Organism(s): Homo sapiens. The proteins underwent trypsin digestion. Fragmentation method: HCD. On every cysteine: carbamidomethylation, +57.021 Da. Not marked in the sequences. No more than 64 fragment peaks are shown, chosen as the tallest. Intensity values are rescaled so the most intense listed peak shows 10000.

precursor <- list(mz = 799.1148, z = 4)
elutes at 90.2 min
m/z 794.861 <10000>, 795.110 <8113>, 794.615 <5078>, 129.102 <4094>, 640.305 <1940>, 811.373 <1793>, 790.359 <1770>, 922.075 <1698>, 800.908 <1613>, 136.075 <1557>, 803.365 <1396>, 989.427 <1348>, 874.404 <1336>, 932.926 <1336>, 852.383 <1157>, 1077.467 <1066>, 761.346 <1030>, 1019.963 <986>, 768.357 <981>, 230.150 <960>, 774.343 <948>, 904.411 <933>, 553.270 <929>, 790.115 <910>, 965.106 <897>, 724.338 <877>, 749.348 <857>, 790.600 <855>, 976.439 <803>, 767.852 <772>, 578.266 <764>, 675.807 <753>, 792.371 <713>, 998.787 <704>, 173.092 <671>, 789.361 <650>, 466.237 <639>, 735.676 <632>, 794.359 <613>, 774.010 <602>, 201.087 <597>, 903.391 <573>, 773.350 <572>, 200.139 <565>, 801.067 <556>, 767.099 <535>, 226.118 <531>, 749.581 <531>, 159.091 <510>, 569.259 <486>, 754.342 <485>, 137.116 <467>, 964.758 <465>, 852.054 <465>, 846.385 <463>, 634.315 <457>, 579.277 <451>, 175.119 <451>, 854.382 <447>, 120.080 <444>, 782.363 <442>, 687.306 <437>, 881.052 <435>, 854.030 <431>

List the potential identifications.
EATKGFYDKDSSGWSSSKDKDAYSSFGSR
Match probability: 0.99
Other candidates: nothing close

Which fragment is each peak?
175.119 (y1), 466.237 (y4), 553.270 (y5), 640.305 (y6), 803.365 (y7), 874.404 (y8), 989.427 (y9), 724.338 (y13^2+), 767.852 (y14^2+), 811.373 (y15^2+), 904.411 (y16^2+), 932.926 (y17^2+), 976.439 (y18^2+), 1019.963 (y19^2+), 1077.467 (y20^2+), 761.346 (y21^3+), 854.030 (y23^3+), 922.075 (y25^3+), 964.758 (y26^3+), 201.087 (b2), 634.315 (b6), 578.266 (b10^2+), 735.676 (b20^3+), 774.010 (b21^3+), 852.054 (b23^3+), 881.052 (b24^3+), 569.259 (b10-H2O^2+), 173.092 (a2), 794.615 (p-H2O^4+), 794.861 (p-NH3^4+), 230.150 (TK internal), 120.080 (imm(F)), 136.075 (imm(Y)), 159.091 (imm(W)), 768.357 (y14^2+ isotope), 774.343 (b21^3+ isotope), 795.110 (p-NH3^4+ isotope), 852.383 (b23^3+ isotope)

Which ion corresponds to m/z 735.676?
The peak at m/z 735.676 is the ion b20^3+, which here means the first 20 residues (EATKGFYDKDSSGWSSSKDK), charge 3+.